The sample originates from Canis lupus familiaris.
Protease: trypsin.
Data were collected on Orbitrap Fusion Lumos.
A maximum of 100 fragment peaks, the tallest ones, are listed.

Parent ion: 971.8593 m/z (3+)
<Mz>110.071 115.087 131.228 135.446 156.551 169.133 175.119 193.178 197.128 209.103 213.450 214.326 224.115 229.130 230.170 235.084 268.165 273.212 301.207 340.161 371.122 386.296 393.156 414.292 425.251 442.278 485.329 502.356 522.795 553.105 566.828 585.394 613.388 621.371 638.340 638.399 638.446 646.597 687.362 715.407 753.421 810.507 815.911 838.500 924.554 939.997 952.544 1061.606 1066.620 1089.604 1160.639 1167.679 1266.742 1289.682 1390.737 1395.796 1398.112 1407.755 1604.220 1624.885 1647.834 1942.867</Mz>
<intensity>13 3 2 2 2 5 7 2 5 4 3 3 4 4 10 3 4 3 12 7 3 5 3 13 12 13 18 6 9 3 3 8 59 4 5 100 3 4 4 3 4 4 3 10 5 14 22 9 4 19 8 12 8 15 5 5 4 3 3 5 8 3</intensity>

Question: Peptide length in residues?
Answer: Peptide length = 25 residues.

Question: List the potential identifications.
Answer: (+229.16)-AIAQPQNHAETQEVTLSLDPVPVAR, near certain, 99%

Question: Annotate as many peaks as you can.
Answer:
- y(1), 175.12
- y(4), 442.28
- y(6), 638.40
- y(7), 753.42
- y(10), 1066.62
- y(11), 1167.68
- y(12), 1266.74
- y(13), 1395.80
- y(15), 1624.89
- b(1), 301.21
- b(2), 414.29
- b(3), 485.33
- b(4), 613.39
- b(6), 838.50
- b(7), 952.54
- b(8), 1089.60
- b(9), 1160.64
- b(10), 1289.68
- b(11), 1390.74
- b(13), 1647.83
- y(2)-17, 229.13
- y(4)-17, 425.25
- y(6)-17, 621.37
- b(11)-17(2+), 687.36
- b(13)-17(2+), 815.91
- a(1), 273.21
- a(2), 386.30
- a(4), 585.39
- a(6), 810.51
- a(7), 924.55
- a(8), 1061.61
- internal PV-28, 169.13
- internal PV, 197.13
- internal HA, 209.10
- internal PVA, 268.17
- internal PQN, 340.16
- Imm-H, 110.07
- intact tag, 230.17

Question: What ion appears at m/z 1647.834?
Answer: Assignment for m/z 1647.834: b(13), i.e. the first 13 residues (AIAQPQNHAETQE), charge 1+.

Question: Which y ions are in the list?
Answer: y1, y4, y6, y7, y10, y11, y12, y13 and y15.

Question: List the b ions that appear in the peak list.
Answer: b1, b2, b3, b4, b6, b7, b8, b9, b10, b11 and b13.